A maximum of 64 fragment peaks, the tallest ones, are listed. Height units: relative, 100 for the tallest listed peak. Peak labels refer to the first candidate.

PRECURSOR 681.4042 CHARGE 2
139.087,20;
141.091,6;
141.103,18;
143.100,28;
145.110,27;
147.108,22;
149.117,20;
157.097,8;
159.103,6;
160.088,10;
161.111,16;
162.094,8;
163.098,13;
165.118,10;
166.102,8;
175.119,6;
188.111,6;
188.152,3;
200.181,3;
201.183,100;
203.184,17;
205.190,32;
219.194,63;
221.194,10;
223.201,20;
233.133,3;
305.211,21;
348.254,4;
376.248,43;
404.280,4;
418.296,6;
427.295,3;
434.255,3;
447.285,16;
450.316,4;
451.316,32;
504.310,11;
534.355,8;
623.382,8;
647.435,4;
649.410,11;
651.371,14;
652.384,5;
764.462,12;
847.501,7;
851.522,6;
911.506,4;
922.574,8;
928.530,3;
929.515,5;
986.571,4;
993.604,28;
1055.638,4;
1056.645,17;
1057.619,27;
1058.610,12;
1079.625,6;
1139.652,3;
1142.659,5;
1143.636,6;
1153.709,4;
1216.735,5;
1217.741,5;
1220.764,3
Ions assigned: y1 +K(+304.21) = 451.316 | y6 = 986.571 | b1 +(+304.21)-A = 376.248 | b2 +A = 447.285 | b3 +G = 504.310 | b4 +F = 651.371 | b5 +L = 764.462 | b6 +M(+15.99) = 911.506 | y2-CH4SO = 534.355 | y3-CH4SO = 647.435 | b6-CH4SO = 847.501 | a1 = 348.254 | a4 = 623.382 | prec-CH4SO^2 = 649.410 | cleaved tag = 305.211
What it could be: {"(+304.21)-AAGFLM(+15.99)K(+304.21)": "99%"}
Precursor mass error: -4.4 ppm
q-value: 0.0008
Precursor neutral mass: 1360.794 Da
Stretches of unproven order: none

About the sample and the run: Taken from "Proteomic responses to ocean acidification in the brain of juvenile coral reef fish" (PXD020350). Species: Acanthochromis polyacanthus. The study examines how elevated CO2 (short-term, long-term developmental and inter-generational exposure) affects the brain proteome of 5-week-old juvenile spiny damselfish whose parents were either behaviourally sensitive or tolerant to elevated CO2. Pools of three brains per treatment and parental phenotype were labelled with iTRAQ 8-plex, giving two experiments (two family lines) each mixing four CO2 treatments for two parental phenotypes. Conditions of this sample: material: whole brain; time: juvenile, 5 weeks old; extract: protein, tryptic peptides, SCX fractionated; mixed channels: control and elevated CO2 (short-term, long-term, inter-generational) for sensitive and tolerant parental phenotypes. The digestion used trypsin. Spectra from Q Exactive HF.